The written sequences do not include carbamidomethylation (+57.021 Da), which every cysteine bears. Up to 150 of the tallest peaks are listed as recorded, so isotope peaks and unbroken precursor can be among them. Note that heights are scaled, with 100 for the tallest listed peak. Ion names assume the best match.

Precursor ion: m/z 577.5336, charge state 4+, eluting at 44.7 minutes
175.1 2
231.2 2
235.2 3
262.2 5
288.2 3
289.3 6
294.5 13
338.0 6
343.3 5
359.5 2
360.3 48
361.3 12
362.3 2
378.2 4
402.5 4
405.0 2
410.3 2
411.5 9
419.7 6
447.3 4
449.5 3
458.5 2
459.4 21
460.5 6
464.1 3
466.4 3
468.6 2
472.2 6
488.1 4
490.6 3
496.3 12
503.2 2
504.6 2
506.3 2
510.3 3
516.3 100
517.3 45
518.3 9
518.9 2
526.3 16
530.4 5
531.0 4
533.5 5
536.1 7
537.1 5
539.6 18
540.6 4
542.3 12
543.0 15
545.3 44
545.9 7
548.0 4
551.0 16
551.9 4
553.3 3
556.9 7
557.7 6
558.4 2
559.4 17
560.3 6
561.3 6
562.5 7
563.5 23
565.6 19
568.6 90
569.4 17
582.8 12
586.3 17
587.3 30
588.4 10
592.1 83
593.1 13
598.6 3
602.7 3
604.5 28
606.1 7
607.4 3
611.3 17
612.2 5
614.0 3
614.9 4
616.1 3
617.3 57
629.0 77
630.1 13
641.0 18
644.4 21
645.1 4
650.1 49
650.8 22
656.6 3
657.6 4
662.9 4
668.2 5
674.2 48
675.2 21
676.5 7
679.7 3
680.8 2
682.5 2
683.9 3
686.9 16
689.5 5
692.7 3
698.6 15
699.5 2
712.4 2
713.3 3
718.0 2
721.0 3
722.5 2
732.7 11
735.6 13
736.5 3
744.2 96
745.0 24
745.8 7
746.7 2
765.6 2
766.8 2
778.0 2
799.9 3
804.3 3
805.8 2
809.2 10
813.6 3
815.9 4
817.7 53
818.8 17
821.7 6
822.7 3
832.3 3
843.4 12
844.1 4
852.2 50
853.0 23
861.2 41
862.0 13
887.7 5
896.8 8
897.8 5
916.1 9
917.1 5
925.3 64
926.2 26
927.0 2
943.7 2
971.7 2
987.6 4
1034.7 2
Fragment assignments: 516.3 (y5), 744.2 (b13++), 629.0 (b11++), 925.3 (b17++), 617.3 (b17+++), 817.7 (b14++), 650.1 (b18+++), 674.2 (y7), 360.3 (y3), 517.3 (y5 iso1), 545.3 (b14+++), 861.2 (b15++), 587.3 (y6), 563.5 (b10-H2O++), 459.4 (y4), 675.2 (y7 iso1), 526.3 (y10++), 582.8 (y11++), 361.3 (y3 iso1), 588.4 (y6 iso1), 916.1 (b17-H2O++), 460.5 (y4 iso1), 175.1 (y1), 712.4 (b6)
Potential peptides:
1) RLTGFHETSNIN(+0.98)DFSAGVANR | less likely, 35%
2) none of these | more likely than not, 65%
Measured neutral mass: 2306.105 Da

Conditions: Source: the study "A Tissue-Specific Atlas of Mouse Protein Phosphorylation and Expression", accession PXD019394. The sample was taken from Mus musculus. Part of a tissue atlas of mouse protein expression and phosphorylation across nine tissues. These runs hold brain protein expression profiled by GeLC-MS, with 12 gel slices, and testis phosphoproteome profiled by SCX fractionation and IMAC enrichment, with 12 fractions each injected twice. Sample details: run type: fraction series; material: brain; extract: whole proteome, in-gel tryptic digest; fraction: 8. The enzyme used for digestion was trypsin. Mass spectrometer LTQ Orbitrap, fragmentation CID. Low-resolution MS/MS; allow 0.5 m/z on fragment masses.